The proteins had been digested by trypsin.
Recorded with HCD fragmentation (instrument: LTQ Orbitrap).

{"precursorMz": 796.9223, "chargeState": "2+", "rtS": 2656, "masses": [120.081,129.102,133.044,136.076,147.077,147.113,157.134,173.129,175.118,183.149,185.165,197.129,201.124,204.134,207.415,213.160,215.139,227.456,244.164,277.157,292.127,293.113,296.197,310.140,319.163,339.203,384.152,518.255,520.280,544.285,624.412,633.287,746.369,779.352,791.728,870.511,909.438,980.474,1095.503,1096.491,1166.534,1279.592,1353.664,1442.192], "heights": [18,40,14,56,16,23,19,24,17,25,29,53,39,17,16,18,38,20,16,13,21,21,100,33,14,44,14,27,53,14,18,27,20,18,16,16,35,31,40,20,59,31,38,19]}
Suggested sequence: LTVIADAYLDQNEK 99%
Modified residues: none
Formula: C70H113N17O25
Calculated mass: 1591.8094 Da
Mass error: +13.0 ppm
Explained intensity: 54%
Backbone bonds with an ion: 9 of 13
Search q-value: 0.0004
Observed mass: 1591.830 Da
Labelled peaks: y1 (147.113), y4 (518.255), y5 (633.287), y6 (746.369), y7 (909.438), y8 (980.474), y9 (1095.503), y10 (1166.534), b2 (215.139), y1-H2O (129.102), b2-H2O (197.129), b3-H2O (296.197), int. TV-CO (173.129), int. VI-CO (185.165), int. TV (201.124), int. VI (213.160), int. YL (277.157), immonium Y (136.076)